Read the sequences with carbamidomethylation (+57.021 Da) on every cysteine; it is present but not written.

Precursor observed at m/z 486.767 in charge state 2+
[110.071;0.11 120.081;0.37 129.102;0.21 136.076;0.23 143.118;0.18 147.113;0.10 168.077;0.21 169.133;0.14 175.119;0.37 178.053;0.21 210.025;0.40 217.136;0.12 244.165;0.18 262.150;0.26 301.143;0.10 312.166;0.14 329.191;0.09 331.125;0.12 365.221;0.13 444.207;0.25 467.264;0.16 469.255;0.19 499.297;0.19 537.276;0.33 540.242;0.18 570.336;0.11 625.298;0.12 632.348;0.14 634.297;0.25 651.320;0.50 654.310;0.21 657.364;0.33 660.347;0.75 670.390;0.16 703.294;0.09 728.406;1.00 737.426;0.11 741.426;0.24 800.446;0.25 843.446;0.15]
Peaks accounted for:
728.406,y8
175.119,y1
657.364,y7
499.297,y5
312.166,y3-NH3
217.136,a2
570.336,y6
329.191,y3
Likeliest peptide: LMASAGIPGR
Confidence in the match: 99%
Molecular formula: C41H73N13O12S; Matched intensity: 25%; Cleavages seen: 6 of 9

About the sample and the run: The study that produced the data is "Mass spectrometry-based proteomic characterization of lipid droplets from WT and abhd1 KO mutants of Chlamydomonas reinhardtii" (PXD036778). Sample from Chlamydomonas reinhardtii. Lipid droplets isolated by sucrose gradient flotation from French-press lysed N-starved cells, detergent and salt washed, trypsin digested, nanoLC-MS/MS on Q Exactive HF, label-free. Experimental condition: material: isolated lipid droplets; treatment: nitrogen starvation; genotype: abhd1-1 knockout. The digesting enzyme was trypsin. Source instrument: Q Exactive HF.